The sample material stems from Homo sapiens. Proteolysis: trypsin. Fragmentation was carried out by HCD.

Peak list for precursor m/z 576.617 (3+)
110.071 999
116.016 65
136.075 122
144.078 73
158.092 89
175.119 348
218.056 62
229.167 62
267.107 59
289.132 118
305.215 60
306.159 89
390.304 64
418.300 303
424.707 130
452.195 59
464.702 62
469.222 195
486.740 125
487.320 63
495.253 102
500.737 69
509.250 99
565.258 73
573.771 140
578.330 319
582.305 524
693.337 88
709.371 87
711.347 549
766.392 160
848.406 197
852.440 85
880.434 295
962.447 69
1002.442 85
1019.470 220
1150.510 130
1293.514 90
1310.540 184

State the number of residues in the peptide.
It has 11 residues.

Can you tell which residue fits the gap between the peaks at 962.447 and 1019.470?
Gap of 57.023 observed, consistent with residue mass 57.021 for glycine (G).

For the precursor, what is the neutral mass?
Mass (neutral) 1726.829 Da, computed as (m/z − 1.00728) × 3.

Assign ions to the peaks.
110.07 Imm-H, 136.08 Imm-Y, 158.09 y1-NH3, 175.12 y1, 267.11 int(HE), 289.13 y2-NH3, 305.22 intact tag, 306.16 y2, 390.30 a1, 418.30 b1, 424.71 y6^2+, 452.20 y3-NH3, 469.22 y3, 500.74 b6-NH3^2+, 509.25 b6^2+, 565.26 b7-NH3^2+, 573.77 b7^2+, 578.33 b2, 582.31 y4, 693.34 y5-H2O, 709.37 b3, 711.35 y5, 766.39 b4, 848.41 y6, 852.44 a5, 880.43 b5, 962.45 y7, 1002.44 y8-NH3, 1019.47 y8, 1150.51 y9, 1293.51 y10-NH3, 1310.54 y10

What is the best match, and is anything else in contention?
[TMTpro]-LC[Carbamidomethyl]MGNHELYMR
Posterior probability: 99%